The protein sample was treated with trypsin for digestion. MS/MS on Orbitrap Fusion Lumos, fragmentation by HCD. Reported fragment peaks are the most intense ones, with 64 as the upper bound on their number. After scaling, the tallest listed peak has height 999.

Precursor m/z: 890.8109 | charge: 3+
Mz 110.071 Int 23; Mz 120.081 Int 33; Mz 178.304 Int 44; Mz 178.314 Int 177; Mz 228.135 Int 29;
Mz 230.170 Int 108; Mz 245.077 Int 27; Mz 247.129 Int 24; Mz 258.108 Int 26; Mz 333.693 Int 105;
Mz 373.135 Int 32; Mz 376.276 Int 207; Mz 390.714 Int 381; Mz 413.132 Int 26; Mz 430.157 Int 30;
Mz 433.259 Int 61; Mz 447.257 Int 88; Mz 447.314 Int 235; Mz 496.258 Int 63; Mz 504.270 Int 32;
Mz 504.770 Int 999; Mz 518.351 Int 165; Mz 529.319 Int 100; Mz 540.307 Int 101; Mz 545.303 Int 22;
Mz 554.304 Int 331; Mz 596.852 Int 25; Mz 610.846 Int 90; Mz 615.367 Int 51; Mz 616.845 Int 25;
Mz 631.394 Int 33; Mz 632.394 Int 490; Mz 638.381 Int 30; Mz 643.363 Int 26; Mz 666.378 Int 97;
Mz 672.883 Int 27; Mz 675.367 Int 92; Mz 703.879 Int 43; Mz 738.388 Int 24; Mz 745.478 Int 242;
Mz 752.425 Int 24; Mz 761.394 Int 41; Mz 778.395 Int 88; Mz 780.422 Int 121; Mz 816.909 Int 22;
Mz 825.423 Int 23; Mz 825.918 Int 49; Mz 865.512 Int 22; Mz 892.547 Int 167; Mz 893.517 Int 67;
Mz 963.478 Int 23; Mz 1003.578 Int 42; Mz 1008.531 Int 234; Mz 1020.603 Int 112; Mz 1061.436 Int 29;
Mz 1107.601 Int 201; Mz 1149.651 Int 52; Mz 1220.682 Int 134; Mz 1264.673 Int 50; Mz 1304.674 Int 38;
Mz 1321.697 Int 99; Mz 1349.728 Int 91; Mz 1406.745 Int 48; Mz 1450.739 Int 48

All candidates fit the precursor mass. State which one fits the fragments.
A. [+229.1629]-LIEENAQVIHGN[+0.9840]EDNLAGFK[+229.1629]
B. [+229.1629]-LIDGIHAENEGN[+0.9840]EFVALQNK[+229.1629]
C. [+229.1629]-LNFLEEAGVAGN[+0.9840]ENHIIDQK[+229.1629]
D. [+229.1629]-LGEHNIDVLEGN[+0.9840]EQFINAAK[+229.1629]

The peptide is [+229.1629]-LGEHNIDVLEGN[+0.9840]EQFINAAK[+229.1629] (D).

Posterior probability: 99%
Marked peaks: [(376.276, "y1"), (447.314, "y2"), (518.351, "y3"), (632.394, "y4"), (745.478, "y5"), (892.547, "y6"), (1020.603, "y7"), (1149.651, "y8"), (1264.673, "y9"), (1321.697, "y10"), (1450.739, "y11"), (529.319, "b3"), (666.378, "b4"), (333.693, "b4^2+"), (780.422, "b5"), (390.714, "b5^2+"), (447.257, "b6^2+"), (1008.531, "b7"), (504.770, "b7^2+"), (1107.601, "b8"), (554.304, "b8^2+"), (1220.682, "b9"), (610.846, "b9^2+"), (1349.728, "b10"), (675.367, "b10^2+"), (1406.745, "b11"), (703.879, "b11^2+"), (761.394, "b12^2+"), (825.918, "b13^2+"), (963.478, "b15^2+"), (615.367, "y4-17"), (1003.578, "y7-17"), (1304.674, "y10-17"), (496.258, "b7-17^2+"), (545.303, "b8-18^2+"), (816.909, "b13-18^2+"), (638.381, "a4"), (752.425, "a5"), (228.135, "int(NI)"), (245.077, "int(N[+0.9840]E)"), (258.108, "int(EQ)"), (373.135, "int(N[+0.9840]EQ)"), (430.157, "int(GN[+0.9840]EQ)"), (110.071, "H immonium"), (120.081, "F immonium"), (230.170, "cleaved tag")]